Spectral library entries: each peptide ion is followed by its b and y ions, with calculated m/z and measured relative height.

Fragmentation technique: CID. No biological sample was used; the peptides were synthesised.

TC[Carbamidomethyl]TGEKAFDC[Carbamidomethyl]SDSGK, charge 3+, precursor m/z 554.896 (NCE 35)
204.134 4 y2
247.116 1 y5++
262.086 98 b2
291.166 42 y3
327.132 11 y6++
339.150 7 b6++
363.133 16 b3
374.668 10 b7++
384.645 10 y7++
406.193 9 y4
420.155 5 b4
448.203 20 b8++
458.179 28 y8++
493.225 30 y5
505.716 45 b9++
549.197 67 b5
557.745 1 y10++
622.267 17 y11++
629.247 2 b11++
650.777 224 y12++
653.256 118 y6
686.761 53 b12++
701.301 999 y13++
730.277 30 b13++
748.329 16 b7
758.788 18 b14++
768.283 46 y7
781.317 56 y14++
895.398 17 b8
915.351 15 y8
986.388 9 y9
1010.425 10 b9
1114.483 1 y10

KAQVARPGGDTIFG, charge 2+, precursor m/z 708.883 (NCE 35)
200.139 5 b2
223.108 48 y2
328.198 19 b3
336.192 10 y3
376.232 2 b7++
404.743 1 b8++
427.266 37 b4
433.254 12 b9++
437.239 15 y4
460.235 3 y9++
490.767 154 b10++
495.754 8 y10++
498.303 71 b5
541.291 199 b11++
545.288 6 y11++
552.266 6 y5
597.833 999 b12++
609.288 8 y6
609.317 8 y12++
644.836 19 y13++
654.405 331 b6
666.309 3 y7
671.367 847 b13++
751.457 3 b7
763.362 236 y8
808.479 15 b8
865.500 15 b9
919.463 120 y9
980.527 128 b10
990.500 225 y10
1081.575 31 b11
1089.569 121 y11
1194.659 108 b12
1217.627 91 y12
1288.664 191 y13

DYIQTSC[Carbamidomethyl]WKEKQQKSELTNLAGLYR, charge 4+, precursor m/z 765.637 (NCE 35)
226.137 1 y3++
254.648 1 y4++
279.098 176 b2
290.166 10 y5++
338.182 40 y2
346.708 22 y6++
392.182 82 b3
451.266 50 y3
454.253 5 y8++
455.589 2 y12+++
480.559 1 b11+++
498.275 1 y13+++
508.288 780 y4
520.240 16 b4
523.245 1 b12+++
540.962 4 y14+++
575.317 3 y10++
579.325 999 y5
583.660 22 y15+++
608.630 2 b14+++
618.833 5 y11++
621.288 44 b5
626.674 12 y16+++
637.640 9 b15+++
656.287 7 b10++
669.372 22 y17+++
680.655 24 b16+++
682.880 24 y12++
692.409 278 y6
708.320 27 b6
718.349 21 b17+++
720.335 10 b11++
731.399 30 y18+++
746.910 33 y13++
752.032 36 b18+++
784.364 156 b12++
784.742 156 y19+++
806.452 228 y7
810.939 48 y14++
813.753 146 y20+++
851.420 154 b21+++
868.351 73 b7
870.427 41 b22+++
874.986 33 y15++
907.500 121 y8
912.441 50 b14++
927.817 475 y23+++
939.508 37 y16++
955.957 16 b15++
962.476 19 b24+++
1003.555 15 y17++
1020.478 100 b16++
1020.584 100 y9
1054.430 19 b8
1077.020 123 b17++
1096.595 13 y18++
1127.544 132 b18++
1149.626 16 y10
1176.610 77 y19++
1182.525 5 b9
1184.566 102 b19++
1220.126 17 y20++
1236.658 26 y11
1241.108 32 b20++
1270.650 5 y21++
1276.626 3 b21++
1305.137 9 b22++
1311.567 22 b10
1361.679 2 b23++
1364.753 3 y12
1439.662 6 b11
1492.812 1 y13
1695.780 1 b13
1823.875 1 b14

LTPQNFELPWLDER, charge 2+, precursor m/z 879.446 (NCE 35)
304.162 94 y2
312.192 2 b3
419.188 81 y3
440.250 9 b4
464.748 1 y7++
529.269 2 y8++
532.273 48 y4
554.293 16 b5
602.803 1 y9++
659.825 1 y10++
701.362 58 b6
718.352 38 y5
723.854 8 y11++
772.381 63 y12++
815.405 999 y6
822.904 88 y13++
830.404 63 b7
928.489 321 y7
943.488 220 b8
1040.541 16 b9
1057.531 302 y8
1204.600 135 y9
1226.620 26 b10
1318.643 163 y10
1339.704 56 b11
1446.701 32 y11
1454.731 38 b12
1543.754 46 y12
1583.774 13 b13
1644.802 1 y13

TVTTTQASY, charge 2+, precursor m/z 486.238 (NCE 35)
182.081 767 y1
201.123 174 b2
269.113 350 y2
302.171 94 b3
340.150 340 y3
403.219 106 b4
468.209 999 y4
504.266 509 b5
569.257 142 y5
632.325 652 b6
670.304 77 y6
703.362 386 b7
771.352 217 y7
790.394 843 b8
870.420 8 y8